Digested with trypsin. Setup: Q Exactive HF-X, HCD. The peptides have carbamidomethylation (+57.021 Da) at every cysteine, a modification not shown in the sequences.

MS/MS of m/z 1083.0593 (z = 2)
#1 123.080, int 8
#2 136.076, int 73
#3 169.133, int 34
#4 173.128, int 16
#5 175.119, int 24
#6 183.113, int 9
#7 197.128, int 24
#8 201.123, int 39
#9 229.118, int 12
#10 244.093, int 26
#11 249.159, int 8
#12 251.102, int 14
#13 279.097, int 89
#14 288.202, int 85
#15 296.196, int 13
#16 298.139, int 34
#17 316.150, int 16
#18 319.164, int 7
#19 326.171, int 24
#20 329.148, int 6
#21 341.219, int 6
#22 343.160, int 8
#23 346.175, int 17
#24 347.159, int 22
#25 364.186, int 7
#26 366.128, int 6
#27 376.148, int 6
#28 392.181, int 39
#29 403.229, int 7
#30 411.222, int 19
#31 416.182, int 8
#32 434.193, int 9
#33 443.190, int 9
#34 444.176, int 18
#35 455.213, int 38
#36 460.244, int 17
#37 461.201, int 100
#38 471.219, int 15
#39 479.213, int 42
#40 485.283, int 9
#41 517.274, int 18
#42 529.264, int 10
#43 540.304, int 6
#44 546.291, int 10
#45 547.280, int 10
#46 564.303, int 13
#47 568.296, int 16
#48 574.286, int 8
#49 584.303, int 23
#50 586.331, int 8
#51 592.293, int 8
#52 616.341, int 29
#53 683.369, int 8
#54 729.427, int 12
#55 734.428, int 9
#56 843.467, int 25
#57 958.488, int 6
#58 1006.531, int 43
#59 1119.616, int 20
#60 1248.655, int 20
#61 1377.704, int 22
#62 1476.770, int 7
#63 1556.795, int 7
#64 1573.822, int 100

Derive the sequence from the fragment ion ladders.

With m/z 1083.0593 and charge 2+, the precursor has a neutral mass of 2164.104 Da.

The y series is read from the C-terminus and starts from water plus a proton (19.018):
y1 175.119: +156.101 = R
y2 288.202: +113.083 = L/I
y3 403.229: +115.027 = D
y4 517.274: +114.045 = N
y5 616.341: +99.067 = V
y6 729.427: +113.086 = L/I
y7 843.467: +114.040 = N
y8 1006.531: +163.064 = Y
y9 1119.616: +113.085 = L/I
y10 1248.655: +129.039 = E
y11 1377.704: +129.049 = E
y12 1476.770: +99.066 = V
y13 1573.822: +97.052 = P
From the final y ion to the whole peptide (MH+): 591.29 = an unread stretch

Reading the b ions from the N-terminus, with a proton (1.007) as the start:
b2 279.097: +278.090 = a gap (could be D + Y, or F + M, or M + M(+15.99), in either order)
b3 392.181: +113.084 = L/I
b4 479.213: +87.032 = S
b5 592.293: +113.080 = L/I

These singly charged ions give only part of the sequence: <278.090>LSLPVEELYNLVNDLR. Leu and Ile weigh the same, so both are written L.

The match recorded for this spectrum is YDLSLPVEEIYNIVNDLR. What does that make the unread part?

Gap 278.090 -> YD (278.090)
Calculated mass 2164.105 Da; observed 2164.104 Da.

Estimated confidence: very strong
Peak assignments: imm. Y 136.076 | int(PV-CO) 169.133 | int(LS-CO) 173.128 | y1 175.119 | int(LS-H2O) 183.113 | int(PV) 197.128 | int(LS) 201.123 | int(DL) 229.118 | a2 251.102 | b2 279.097 | y2 288.202 | int(DLS-H2O) 298.139 | int(DLS) 316.150 | int(PVE) 326.171 | int(NDL) 343.160 | a3 364.186 | b3 392.181 | y3 403.229 | int(PVEE) 455.213 | b4-H2O 461.201 | b4 479.213 | y4 517.274 | a5 564.303 | int(PVEEI) 568.296 | b5-H2O 574.286 | b5 592.293 | y5 616.341 | y6 729.427 | y7 843.467 | y8 1006.531 | y9 1119.616 | y10 1248.655 | y11 1377.704 | y12 1476.770 | y13-NH3 1556.795 | y13 1573.822